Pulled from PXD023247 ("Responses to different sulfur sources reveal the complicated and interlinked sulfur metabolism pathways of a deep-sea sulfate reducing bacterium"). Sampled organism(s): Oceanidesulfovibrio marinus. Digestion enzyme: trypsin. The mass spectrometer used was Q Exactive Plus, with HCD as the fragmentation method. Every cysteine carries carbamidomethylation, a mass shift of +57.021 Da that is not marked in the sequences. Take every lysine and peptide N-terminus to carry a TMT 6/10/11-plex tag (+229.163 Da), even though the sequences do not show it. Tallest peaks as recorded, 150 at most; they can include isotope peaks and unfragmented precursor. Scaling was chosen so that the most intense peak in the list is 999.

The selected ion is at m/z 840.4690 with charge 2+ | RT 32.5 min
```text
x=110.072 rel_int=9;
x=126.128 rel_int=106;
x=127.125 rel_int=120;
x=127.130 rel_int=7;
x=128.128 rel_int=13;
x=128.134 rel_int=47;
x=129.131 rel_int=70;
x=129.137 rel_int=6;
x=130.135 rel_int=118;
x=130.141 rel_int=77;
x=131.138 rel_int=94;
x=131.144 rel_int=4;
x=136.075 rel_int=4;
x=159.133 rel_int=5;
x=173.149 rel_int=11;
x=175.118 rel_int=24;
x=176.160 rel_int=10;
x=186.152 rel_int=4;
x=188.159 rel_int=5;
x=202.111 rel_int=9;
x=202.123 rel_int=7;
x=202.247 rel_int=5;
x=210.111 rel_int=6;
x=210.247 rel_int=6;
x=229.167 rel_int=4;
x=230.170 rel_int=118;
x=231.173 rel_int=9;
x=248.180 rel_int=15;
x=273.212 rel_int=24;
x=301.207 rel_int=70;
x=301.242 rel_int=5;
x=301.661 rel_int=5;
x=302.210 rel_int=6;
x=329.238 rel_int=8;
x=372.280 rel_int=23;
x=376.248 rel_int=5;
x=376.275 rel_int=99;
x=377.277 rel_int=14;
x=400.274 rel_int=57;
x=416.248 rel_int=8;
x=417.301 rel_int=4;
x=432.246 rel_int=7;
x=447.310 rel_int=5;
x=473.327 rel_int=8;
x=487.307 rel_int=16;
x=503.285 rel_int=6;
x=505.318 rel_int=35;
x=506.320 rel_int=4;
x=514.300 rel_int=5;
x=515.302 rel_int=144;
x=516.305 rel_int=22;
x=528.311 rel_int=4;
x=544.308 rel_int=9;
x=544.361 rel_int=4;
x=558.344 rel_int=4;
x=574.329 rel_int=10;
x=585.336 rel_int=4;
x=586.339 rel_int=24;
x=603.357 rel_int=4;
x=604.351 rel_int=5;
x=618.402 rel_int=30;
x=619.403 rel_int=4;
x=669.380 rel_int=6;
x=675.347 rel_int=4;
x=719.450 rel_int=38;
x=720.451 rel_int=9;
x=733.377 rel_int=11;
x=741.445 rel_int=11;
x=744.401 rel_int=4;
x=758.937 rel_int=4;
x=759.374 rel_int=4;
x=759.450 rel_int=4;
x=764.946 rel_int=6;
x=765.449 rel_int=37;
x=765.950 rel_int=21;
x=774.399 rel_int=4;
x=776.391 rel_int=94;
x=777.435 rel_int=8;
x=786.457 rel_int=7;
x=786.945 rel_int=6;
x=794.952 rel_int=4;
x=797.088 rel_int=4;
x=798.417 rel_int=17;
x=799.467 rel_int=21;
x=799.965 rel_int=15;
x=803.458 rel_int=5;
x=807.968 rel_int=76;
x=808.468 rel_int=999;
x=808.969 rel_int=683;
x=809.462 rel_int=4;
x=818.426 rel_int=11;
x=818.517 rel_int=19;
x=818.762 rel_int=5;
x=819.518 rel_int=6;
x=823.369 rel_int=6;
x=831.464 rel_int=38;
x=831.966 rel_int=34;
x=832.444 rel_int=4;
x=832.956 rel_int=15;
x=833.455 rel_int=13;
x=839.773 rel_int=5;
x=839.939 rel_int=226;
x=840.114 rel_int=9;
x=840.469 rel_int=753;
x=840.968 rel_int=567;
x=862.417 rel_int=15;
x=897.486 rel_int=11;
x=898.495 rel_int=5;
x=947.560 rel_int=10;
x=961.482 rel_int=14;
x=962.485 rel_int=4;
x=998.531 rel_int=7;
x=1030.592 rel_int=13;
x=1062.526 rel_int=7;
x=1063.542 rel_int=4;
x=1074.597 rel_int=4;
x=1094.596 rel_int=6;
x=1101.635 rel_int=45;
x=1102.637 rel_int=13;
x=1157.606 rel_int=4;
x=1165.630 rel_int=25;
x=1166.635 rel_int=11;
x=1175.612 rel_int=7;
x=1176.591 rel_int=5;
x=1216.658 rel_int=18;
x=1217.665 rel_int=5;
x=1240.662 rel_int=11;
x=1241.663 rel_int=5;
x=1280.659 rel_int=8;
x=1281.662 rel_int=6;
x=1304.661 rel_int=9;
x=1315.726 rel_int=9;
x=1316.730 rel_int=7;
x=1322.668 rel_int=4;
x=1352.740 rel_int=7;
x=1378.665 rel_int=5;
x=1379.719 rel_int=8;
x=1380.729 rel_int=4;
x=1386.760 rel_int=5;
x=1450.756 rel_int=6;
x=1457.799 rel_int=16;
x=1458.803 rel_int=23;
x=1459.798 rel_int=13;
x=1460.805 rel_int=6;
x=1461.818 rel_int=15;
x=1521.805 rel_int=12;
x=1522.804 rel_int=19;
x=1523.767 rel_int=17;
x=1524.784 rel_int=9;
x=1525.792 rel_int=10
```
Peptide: AVDAM(+15.99)EVTLEK
Estimated confidence: confident
Mods: oxidation on M5
Calculated mass: 1678.9217 Da
Error: +1.0 ppm
Intensity explained: 82%
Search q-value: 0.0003
Residues whose order the peaks leave open: none
Ion assignments: 126.13 tag reporter, 127.13 tag reporter, 127.13 tag reporter, 128.13 tag reporter, 128.13 tag reporter, 129.13 tag reporter, 129.14 tag reporter, 130.14 tag reporter, 130.14 tag reporter, 131.14 tag reporter, 131.14 tag reporter, 230.17 intact tag, 231.17 intact tag isotope, 273.21 a1, 301.21 b1, 302.21 b1 isotope, 372.28 a2, 376.28 y1, 377.28 y1 isotope, 400.27 b2, 487.31 a3, 505.32 y2, 506.32 y2 isotope, 515.30 b3, 516.31 b3 isotope, 558.34 a4, 586.34 b4, 618.40 y3, 619.40 y3 isotope, 669.38 b5-CH4SO, 719.45 y4, 720.45 y4 isotope, 733.38 b5, 798.42 b6-CH4SO, 808.47 p-CH4SO^2+, 808.97 p-CH4SO^2+ isotope, 818.52 y5, 819.52 y5 isotope, 831.46 p-H2O^2+, 831.97 p-H2O^2+ isotope, 840.47 p^2+, 840.97 p^2+ isotope, 862.42 b6, 897.49 b7-CH4SO, 898.50 b7-CH4SO isotope, 947.56 y6, 961.48 b7, 962.49 b7 isotope, 998.53 b8-CH4SO, 1030.59 y7-CH4SO, 1062.53 b8, 1094.60 y7, 1101.64 y8-CH4SO, 1102.64 y8-CH4SO isotope, 1157.61 b9-H2O, 1165.63 y8, 1166.64 y8 isotope, 1175.61 b9, 1216.66 y9-CH4SO, 1217.67 y9-CH4SO isotope, 1240.66 b10-CH4SO, 1241.66 b10-CH4SO isotope, 1280.66 y9, 1281.66 y9 isotope, 1304.66 b10, 1315.73 y10-CH4SO, 1316.73 y10-CH4SO isotope, 1379.72 y10, 1380.73 y10 isotope